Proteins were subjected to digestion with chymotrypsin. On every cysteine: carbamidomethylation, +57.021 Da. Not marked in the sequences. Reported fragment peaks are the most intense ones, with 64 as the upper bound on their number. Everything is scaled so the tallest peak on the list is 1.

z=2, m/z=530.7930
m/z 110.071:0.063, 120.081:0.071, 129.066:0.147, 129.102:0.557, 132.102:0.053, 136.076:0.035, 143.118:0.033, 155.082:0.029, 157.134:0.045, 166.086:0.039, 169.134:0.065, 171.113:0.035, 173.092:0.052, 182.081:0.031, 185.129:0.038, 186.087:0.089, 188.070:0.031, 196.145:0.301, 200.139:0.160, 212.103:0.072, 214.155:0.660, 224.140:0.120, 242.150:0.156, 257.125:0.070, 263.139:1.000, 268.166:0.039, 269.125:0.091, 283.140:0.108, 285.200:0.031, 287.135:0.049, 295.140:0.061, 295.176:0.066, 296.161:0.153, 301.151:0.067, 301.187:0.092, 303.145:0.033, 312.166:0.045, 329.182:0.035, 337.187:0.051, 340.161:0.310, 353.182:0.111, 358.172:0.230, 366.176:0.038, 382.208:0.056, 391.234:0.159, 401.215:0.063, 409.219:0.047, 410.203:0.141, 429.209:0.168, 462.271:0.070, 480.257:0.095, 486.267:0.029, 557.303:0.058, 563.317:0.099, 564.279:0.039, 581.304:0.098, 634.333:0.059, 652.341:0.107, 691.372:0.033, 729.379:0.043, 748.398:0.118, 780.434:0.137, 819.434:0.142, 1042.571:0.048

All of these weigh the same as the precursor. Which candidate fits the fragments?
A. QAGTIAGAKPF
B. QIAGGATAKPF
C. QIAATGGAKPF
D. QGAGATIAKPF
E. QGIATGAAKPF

B, namely QIAGGATAKPF. Matched b and y ion counts: 6 for A, 9 for B, 7 for C, 6 for D and 6 for E.

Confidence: 99%
Fragment assignments: immonium F 120.081 | int(AG) 129.066 | int(AT-H2O) 155.082 | int(IA-CO) 157.134 | y1 166.086 | int(AT) 173.092 | int(IA) 185.129 | int(AGG) 186.087 | int(AK) 200.139 | a2 214.155 | b2-H2O 224.140 | b2 242.150 | int(AGGA) 257.125 | y2 263.139 | int(GGAT) 287.135 | b3-H2O 295.176 | b3-NH3 296.161 | int(GATA) 301.151 | int(TAK) 301.187 | y7-H2O^2+ 337.187 | b4-NH3 353.182 | y3 391.234 | y9-H2O^2+ 401.215 | b5-H2O 409.219 | b5-NH3 410.203 | y4 462.271 | b6-H2O 480.257 | y5 563.317 | b7-H2O 581.304 | b8-H2O 652.341 | y7 691.372 | y8 748.398 | b9-H2O 780.434 | y9 819.434